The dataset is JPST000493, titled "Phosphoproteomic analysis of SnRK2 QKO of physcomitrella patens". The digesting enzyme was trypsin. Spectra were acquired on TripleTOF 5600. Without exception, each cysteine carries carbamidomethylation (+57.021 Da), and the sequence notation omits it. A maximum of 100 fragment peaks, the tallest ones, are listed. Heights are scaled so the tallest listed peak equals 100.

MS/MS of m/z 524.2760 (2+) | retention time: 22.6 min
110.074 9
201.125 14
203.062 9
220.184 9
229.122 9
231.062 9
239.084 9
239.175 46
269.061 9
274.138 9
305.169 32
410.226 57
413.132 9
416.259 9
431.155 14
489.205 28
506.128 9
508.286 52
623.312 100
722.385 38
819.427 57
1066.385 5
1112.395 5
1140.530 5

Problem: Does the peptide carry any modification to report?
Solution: None to report.

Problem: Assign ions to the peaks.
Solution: 508.286 -> y4, 623.312 -> y5, 722.385 -> y6, 819.427 -> y7, 410.226 -> y7^2+, 229.122 -> b2, 201.125 -> a2

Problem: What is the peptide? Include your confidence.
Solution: EVPVDSVFR
Confidence in the match: confident
Not ruled out: nothing close

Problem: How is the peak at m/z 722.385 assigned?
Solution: m/z 722.385 is labelled y6, which refers to the last 6 residues (VDSVFR), charge 1+.